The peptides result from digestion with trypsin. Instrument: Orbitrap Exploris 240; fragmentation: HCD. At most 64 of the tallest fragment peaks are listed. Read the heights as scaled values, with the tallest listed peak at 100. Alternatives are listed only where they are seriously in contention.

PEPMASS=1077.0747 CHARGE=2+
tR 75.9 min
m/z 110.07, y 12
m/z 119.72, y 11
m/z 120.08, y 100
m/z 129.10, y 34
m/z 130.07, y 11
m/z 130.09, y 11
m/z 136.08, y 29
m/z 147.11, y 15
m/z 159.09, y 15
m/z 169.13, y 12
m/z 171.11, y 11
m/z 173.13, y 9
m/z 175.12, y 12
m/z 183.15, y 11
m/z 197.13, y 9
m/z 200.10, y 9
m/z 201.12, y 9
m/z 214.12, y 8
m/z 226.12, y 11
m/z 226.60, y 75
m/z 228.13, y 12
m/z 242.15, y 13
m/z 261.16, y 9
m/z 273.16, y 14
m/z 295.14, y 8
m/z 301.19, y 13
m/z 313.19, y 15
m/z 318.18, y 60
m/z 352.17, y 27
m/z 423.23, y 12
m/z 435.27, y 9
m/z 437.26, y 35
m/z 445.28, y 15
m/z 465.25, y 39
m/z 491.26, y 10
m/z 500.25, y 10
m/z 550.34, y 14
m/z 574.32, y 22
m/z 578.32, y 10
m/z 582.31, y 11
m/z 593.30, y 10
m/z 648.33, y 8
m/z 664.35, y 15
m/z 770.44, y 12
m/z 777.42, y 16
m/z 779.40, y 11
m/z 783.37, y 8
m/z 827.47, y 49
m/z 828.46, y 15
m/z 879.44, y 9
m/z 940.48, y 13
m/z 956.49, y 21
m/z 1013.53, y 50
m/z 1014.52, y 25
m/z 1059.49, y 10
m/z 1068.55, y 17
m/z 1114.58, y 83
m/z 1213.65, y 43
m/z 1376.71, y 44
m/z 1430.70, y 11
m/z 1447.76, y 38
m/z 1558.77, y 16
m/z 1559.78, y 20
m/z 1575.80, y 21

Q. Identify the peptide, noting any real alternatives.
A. LGFFIQAYVTGEGPVENLAK, probability 99%

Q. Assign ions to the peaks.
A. {"y1": 147.11, "y4": 445.28, "y5": 574.32, "y7": 770.44, "y8": 827.47, "y9": 956.49, "y10": 1013.53, "y11": 1114.58, "y12": 1213.65, "y13": 1376.71, "y14": 1447.76, "y15": 1575.80, "b2": 171.11, "b3": 318.18, "b4": 465.25, "b5": 578.32, "b7": 777.42, "b8": 940.48, "y1-H2O": 129.10, "y1-NH3": 130.09, "y2-NH3": 201.12, "y14-NH3": 1430.70, "y15-NH3": 1558.77, "y15-H2O²⁺": 779.40, "a4": 437.26, "a5": 550.34, "precursor-NH3²⁺": 1068.55, "PV-CO internal": 169.13, "PV internal": 197.13, "QA internal": 200.10, "NL internal": 228.13, "IQ internal": 242.15, "FF internal": 295.14, "IQA internal": 313.19, "GFF internal": 352.17, "Imm-F": 120.08, "Imm-Y": 136.08, "y15-NH3 isotope": 1559.78}

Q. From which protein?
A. Chlorophyll a-b binding protein CP26, chloroplastic (LHCB5, Q9XF89), residues 237 to 256; number of other genes with the same peptide: 2.

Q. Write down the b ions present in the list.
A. b2, b3, b4, b5, b7 and b8.